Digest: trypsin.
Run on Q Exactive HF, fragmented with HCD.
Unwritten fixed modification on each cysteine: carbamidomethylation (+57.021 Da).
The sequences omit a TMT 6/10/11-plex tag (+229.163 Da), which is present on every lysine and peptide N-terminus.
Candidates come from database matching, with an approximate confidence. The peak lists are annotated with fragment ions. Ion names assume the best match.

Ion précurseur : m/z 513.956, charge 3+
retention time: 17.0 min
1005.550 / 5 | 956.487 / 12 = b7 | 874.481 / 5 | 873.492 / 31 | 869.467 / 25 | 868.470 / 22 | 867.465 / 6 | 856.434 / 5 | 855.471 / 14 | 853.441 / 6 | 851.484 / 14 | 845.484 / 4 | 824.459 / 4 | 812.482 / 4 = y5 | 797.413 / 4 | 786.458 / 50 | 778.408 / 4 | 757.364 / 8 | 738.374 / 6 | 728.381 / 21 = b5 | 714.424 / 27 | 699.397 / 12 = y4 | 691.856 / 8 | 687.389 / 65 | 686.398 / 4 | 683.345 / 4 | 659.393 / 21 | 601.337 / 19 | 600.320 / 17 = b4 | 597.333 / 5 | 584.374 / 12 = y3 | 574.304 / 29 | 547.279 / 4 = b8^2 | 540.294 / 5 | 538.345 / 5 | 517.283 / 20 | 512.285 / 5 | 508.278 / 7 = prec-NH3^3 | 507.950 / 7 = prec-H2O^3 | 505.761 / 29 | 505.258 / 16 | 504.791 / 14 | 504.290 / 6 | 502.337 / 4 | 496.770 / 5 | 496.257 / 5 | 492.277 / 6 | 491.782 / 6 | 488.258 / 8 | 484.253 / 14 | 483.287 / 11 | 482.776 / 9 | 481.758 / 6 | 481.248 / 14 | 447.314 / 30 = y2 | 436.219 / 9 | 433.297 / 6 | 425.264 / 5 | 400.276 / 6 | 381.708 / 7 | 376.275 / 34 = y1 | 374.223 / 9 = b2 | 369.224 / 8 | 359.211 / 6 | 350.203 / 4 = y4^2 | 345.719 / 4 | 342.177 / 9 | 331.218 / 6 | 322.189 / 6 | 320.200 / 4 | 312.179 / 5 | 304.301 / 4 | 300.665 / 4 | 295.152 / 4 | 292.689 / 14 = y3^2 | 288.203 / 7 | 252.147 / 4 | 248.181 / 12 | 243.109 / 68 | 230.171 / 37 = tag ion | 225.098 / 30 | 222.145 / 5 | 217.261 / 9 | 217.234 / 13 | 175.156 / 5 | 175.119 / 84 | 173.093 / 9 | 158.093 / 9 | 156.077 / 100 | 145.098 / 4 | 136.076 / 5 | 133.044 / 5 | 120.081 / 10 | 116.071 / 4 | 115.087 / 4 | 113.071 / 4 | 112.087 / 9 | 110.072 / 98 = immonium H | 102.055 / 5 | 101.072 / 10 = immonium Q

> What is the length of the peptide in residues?
Length: 10 residues.

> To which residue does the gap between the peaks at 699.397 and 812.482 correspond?
The distance between the peaks is 113.085, which fits the residue mass of leucine or isoleucine (L/I), 113.084.

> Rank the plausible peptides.
#1 GSPQ[Deamidated]QIDHAK | 0.95

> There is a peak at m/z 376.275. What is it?
The annotation at m/z 376.275 is y1, which stands for the last residue (K), charge 1+.

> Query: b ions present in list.
b2, b4, b5, b7 and b8.